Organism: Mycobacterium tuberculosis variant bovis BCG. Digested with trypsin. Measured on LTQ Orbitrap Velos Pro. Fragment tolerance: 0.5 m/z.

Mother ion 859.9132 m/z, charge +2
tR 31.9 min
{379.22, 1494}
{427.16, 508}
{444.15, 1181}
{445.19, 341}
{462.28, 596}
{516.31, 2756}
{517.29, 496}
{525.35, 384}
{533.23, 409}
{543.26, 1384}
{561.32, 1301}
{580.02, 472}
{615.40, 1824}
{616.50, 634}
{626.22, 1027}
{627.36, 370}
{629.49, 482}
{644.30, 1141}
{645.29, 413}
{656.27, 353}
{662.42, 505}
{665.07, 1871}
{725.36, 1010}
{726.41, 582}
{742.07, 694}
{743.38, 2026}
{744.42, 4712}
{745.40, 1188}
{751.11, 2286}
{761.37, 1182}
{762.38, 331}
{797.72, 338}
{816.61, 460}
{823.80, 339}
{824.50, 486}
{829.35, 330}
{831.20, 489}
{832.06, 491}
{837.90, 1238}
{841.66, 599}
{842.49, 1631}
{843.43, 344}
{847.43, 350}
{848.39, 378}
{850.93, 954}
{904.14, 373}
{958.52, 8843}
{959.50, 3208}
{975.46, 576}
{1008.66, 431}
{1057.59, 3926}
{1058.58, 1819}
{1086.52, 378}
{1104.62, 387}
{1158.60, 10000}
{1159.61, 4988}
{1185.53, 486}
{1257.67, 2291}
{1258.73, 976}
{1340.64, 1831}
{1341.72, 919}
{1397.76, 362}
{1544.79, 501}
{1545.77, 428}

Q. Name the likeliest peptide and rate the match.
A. SMGDAVTVVDEVHGFR
Chance of being right: 99%

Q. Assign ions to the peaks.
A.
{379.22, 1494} [y3]
{427.16, 508} [?]
{444.15, 1181} [b5-H2O]
{445.19, 341} [?]
{462.28, 596} [b5]
{516.31, 2756} [y4]
{517.29, 496} [y4 iso1]
{525.35, 384} [?]
{533.23, 409} [a6]
{543.26, 1384} [b6-H2O]
{561.32, 1301} [b6]
{580.02, 472} [y10^2]
{615.40, 1824} [y5]
{616.50, 634} [y5 iso1]
{626.22, 1027} [?]
{627.36, 370} [?]
{629.49, 482} [y11^2]
{644.30, 1141} [b7-H2O]
{645.29, 413} [?]
{656.27, 353} [?]
{662.42, 505} [b7]
{665.07, 1871} [y12^2]
{725.36, 1010} [?]
{726.41, 582} [?]
{742.07, 694} [?]
{743.38, 2026} [b8-H2O]
{744.42, 4712} [y6]
{745.40, 1188} [y6 iso1]
{751.11, 2286} [y14^2]
{761.37, 1182} [b8]
{762.38, 331} [b8 iso1]
{797.72, 338} [?]
{816.61, 460} [y15^2]
{823.80, 339} [?]
{824.50, 486} [?]
{829.35, 330} [?]
{831.20, 489} [?]
{832.06, 491} [?]
{837.90, 1238} [?]
{841.66, 599} [?]
{842.49, 1631} [b9-H2O]
{843.43, 344} [b9-H2O iso1]
{847.43, 350} [?]
{848.39, 378} [?]
{850.93, 954} [p-H2O^2]
{904.14, 373} [?]
{958.52, 8843} [y8]
{959.50, 3208} [y8 iso1]
{975.46, 576} [b10]
{1008.66, 431} [?]
{1057.59, 3926} [y9]
{1058.58, 1819} [y9 iso1]
{1086.52, 378} [b11-H2O]
{1104.62, 387} [b11]
{1158.60, 10000} [y10]
{1159.61, 4988} [y10 iso1]
{1185.53, 486} [b12-H2O]
{1257.67, 2291} [y11]
{1258.73, 976} [y11 iso1]
{1340.64, 1831} [b13]
{1341.72, 919} [b13 iso1]
{1397.76, 362} [b14]
{1544.79, 501} [b15]
{1545.77, 428} [b15 iso1]